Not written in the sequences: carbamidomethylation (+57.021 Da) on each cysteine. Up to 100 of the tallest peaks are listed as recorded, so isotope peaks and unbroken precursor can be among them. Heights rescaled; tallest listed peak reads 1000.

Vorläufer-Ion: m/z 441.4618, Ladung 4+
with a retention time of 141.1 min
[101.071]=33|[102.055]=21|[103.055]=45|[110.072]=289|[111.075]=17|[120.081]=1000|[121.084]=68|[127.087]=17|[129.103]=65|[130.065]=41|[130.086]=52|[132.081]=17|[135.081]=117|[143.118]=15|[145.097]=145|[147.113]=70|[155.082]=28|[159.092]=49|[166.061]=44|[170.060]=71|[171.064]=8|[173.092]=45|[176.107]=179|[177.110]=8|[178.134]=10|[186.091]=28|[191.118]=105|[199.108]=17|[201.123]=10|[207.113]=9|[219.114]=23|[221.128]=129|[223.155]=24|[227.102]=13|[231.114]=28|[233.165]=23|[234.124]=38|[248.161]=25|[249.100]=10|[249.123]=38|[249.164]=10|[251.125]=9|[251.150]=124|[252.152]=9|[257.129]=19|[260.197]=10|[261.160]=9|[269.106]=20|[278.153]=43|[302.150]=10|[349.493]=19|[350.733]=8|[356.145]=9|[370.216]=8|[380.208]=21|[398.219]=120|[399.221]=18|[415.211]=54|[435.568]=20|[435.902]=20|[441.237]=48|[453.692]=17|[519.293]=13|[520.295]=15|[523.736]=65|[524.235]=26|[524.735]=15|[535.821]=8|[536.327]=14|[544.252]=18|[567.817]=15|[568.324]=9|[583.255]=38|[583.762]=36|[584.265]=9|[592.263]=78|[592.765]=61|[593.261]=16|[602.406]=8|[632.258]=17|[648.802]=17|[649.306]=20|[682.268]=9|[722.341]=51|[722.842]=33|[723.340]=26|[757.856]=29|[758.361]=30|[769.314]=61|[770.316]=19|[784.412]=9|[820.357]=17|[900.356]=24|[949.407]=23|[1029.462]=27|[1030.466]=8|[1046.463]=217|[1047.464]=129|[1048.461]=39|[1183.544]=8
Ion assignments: 102.055 imm(E), 110.072 imm(H), 111.075 imm(H) 13C, 120.081 imm(F), 121.084 imm(F) 13C, 129.103 y1-H2O, 130.086 y1-NH3, 145.097 int(TA-CO), 147.113 y1, 155.082 int(TA-H2O), 173.092 int(TA), 191.118 int(AF-CO), 199.108 int(PE-CO), 219.114 int(AF), 221.128 a2, 223.155 int(LH-CO), 227.102 int(PE), 231.114 y5³⁺, 233.165 int(FL-CO), 249.123 b2, 251.150 int(LH), 252.152 int(LH) 13C, 261.160 int(FL), 269.106 int(HM), 278.153 y2, 302.150 b3-H2O, 349.493 y8³⁺, 356.145 int(PEE), 398.219 int(FLH), 399.221 int(FLH) 13C, 415.211 y3, 523.736 y8²⁺, 524.235 y8²⁺ 13C, 524.735 y8²⁺ 13C2, 544.252 y4, 583.255 y9-H2O²⁺, 583.762 y9-H2O²⁺ 13C, 584.265 y9-H2O²⁺ 13C2, 592.263 y9²⁺, 592.765 y9²⁺ 13C, 593.261 y9²⁺ 13C2, 632.258 int(PEEFE), 648.802 y10²⁺, 649.306 y10²⁺ 13C, 722.341 y11²⁺, 722.842 y11²⁺ 13C, 723.340 y11²⁺ 13C2, 757.856 y12²⁺, 758.361 y12²⁺ 13C, 769.314 int(PEEFEH), 770.316 int(PEEFEH) 13C, 820.357 y6, 949.407 y7, 1046.463 y8, 1047.464 y8 13C, 1048.461 y8 13C2
Matches:
* FTAFLHPEEFEHMK - almost certain
Modified residues: none | Formula: C83H115N19O22S | Bonds covered: 12 of 13 | Source protein: Reticulocalbin-1 (RCN1, Q15293) | Protein positions: 191-204 | Organism: Homo sapiens | Precursor neutral mass: 1761.818 Da | Residues the ladder does not order: F1-T2

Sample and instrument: Origin (species): Homo sapiens. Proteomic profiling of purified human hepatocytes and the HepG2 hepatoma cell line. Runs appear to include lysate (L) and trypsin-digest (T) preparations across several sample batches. Sample conditions: method: Q Exactive, LC-MS/MS. The fragments were produced by HCD.